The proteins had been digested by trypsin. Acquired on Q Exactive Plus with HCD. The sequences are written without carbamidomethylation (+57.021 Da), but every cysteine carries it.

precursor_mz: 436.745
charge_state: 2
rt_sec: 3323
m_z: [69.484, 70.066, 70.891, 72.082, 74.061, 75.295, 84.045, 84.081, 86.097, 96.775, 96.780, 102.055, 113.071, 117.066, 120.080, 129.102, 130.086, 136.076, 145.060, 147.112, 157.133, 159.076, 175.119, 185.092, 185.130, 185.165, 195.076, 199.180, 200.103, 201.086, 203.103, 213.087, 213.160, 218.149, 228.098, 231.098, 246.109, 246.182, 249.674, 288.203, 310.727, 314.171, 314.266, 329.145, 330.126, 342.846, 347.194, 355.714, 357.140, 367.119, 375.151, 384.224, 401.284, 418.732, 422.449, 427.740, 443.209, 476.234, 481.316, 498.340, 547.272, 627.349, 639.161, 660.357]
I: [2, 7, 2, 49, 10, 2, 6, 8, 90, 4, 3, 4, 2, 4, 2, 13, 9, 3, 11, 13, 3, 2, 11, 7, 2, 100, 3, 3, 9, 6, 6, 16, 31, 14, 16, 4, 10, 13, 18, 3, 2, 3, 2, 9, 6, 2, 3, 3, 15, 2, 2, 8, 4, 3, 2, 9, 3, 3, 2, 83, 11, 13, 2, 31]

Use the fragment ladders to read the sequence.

With a charge of 2+, the precursor at m/z 436.745 amounts to 871.475 Da as a neutral molecule.

y ladder as read from the C-terminus, with water plus a proton (19.018) as the base:
y1 175.119: +156.101 = R
y2 288.203: +113.084 = L/I
y3 401.284: +113.081 = L/I
y4 498.340: +97.056 = P
MH+ minus the last y ion: 374.14 = a gap of unknown composition

b series read N-terminus first; origin at a proton (1.007):
b2 145.060: +144.053 = a gap (could be G + S, in either order)
b3 246.109: +101.049 = T
b4 375.151: +129.042 = E

Result: [144.053 Da]TEPLLR, incomplete where a mass is shown. Mass does not tell L from I, so L stands for either.

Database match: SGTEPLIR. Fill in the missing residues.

144.053: SG, 144.053 by calculation
Whole peptide: calculated 871.476 Da, measured 871.475.

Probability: 99%
Peak annotations:
imm(P) 70.07
imm(T) 74.06
imm(E-H2O) 84.05
imm(L/I) 86.10
imm(E) 102.06
a2 117.07
b2 145.06
y1 175.12
b3-H2O 228.10
b3 246.11
y4(2+) 249.67
y2 288.20
y6-H2O(2+) 355.71
b4-H2O 357.14
b4 375.15
y7-H2O(2+) 384.22
y3 401.28
prec-H2O(2+) 427.74
y4-NH3 481.32
y4 498.34